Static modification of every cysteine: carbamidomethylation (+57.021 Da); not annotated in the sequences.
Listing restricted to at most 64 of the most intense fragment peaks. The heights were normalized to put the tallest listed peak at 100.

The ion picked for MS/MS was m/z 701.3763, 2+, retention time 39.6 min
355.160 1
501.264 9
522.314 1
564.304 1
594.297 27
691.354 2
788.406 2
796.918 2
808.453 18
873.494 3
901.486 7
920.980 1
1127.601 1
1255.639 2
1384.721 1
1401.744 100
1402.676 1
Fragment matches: 501.264 y5, 808.453 y8, 594.297 b6, 691.354 b7, 788.406 b8, 901.486 b9, 1255.639 b13, 873.494 a9, 1401.744 p, 355.160 internal PGAE
Best match: PARPGDPPLPGAEK, very likely
Modified residues: none; Error: -2.3 ppm; Intensity explained: 95%; Bond coverage: 5 of 13; Protein: Peptidase, M16 family (CCNA_02721, A0A0H3CCX1); Taxon: Caulobacter vibrioides; Order taken from the database: P1-D6, P10-E13

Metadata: The sample is from Caulobacter vibrioides NA1000. Washed cell pellets lysed by pressure disruption with 0.01% SDS; FASP with DTT/iodoacetamide and overnight trypsin digestion; nanoElute C18 25 cm nano-LC coupled to timsTOF Pro, DDA-PASEF, Mascot search. Sample conditions: strain: NA1000; material: whole cells. Protease used: trypsin. The instrument was timsTOF Pro.